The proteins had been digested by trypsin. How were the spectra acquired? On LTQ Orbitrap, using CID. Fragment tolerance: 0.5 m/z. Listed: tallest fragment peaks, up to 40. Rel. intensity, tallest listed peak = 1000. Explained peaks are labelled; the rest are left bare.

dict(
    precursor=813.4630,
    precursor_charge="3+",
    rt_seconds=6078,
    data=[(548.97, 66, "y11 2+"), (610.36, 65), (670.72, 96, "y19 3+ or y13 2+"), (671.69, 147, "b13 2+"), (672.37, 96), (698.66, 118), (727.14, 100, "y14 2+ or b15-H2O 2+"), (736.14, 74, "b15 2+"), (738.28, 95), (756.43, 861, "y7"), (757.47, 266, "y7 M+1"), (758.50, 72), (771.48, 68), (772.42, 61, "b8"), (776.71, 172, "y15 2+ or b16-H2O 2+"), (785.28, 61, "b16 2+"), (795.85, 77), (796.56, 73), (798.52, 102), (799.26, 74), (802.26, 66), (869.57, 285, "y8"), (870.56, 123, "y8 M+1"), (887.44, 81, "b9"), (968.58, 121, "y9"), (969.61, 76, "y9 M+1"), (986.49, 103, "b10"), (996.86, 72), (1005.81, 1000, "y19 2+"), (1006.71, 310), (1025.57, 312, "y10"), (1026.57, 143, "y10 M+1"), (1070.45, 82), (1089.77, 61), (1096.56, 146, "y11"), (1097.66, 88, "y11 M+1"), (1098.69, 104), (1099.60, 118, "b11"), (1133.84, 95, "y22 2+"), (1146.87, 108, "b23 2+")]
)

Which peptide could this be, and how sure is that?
{"TAAGKPFVDVLNEAGVLPGIKVDK": "99%"}

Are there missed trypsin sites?
Missed sites: 1, after K21.